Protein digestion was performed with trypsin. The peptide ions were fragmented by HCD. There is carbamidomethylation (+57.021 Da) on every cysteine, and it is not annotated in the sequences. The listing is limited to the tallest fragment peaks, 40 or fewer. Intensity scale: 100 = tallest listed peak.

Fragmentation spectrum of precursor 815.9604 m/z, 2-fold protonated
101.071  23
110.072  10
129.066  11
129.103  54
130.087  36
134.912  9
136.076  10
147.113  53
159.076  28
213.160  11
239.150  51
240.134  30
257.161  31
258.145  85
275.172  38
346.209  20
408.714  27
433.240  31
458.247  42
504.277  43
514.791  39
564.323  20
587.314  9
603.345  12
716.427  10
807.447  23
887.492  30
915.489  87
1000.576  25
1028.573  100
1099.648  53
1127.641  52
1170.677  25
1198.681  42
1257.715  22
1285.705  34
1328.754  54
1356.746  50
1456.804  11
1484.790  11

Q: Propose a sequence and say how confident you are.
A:
1. VRTTETQVLVASAQK - 0.99

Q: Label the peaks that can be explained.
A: 1028.573 [b9] | 915.489 [b8] | 258.145 [y2-17] | 129.103 [y1-18] | 1328.754 [a13] | 147.113 [y1] | 1099.648 [a10] | 1127.641 [b10] | 239.150 [b2-17] | 1356.746 [b13] | 504.277 [y5] | 458.247 [b8^2+] | 1198.681 [b11] | 514.791 [b9^2+] | 275.172 [y2] | 130.087 [y1-17] | 1285.705 [b12] | 257.161 [y2-18] | 433.240 [y4] | 887.492 [a8] | 159.076 [internal AS] | 408.714 [b7^2+] | 1000.576 [a9] | 1170.677 [a11] | 101.071 [Imm-Q] | 807.447 [parent-17^2+] | 1257.715 [a12] | 564.323 [b10^2+] | 346.209 [y3] | 603.345 [y6] | 213.160 [internal VL] | 716.427 [y7] | 587.314 [b5]

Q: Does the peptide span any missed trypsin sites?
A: n = 1; after R2.

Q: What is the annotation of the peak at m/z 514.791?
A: For m/z 514.791, the assignment is b9^2+: the first 9 residues (VRTTETQVL), charge 2+.

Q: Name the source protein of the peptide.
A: Histidine--tRNA ligase, cytoplasmic (Hars1, Q61035), residues 404 to 418.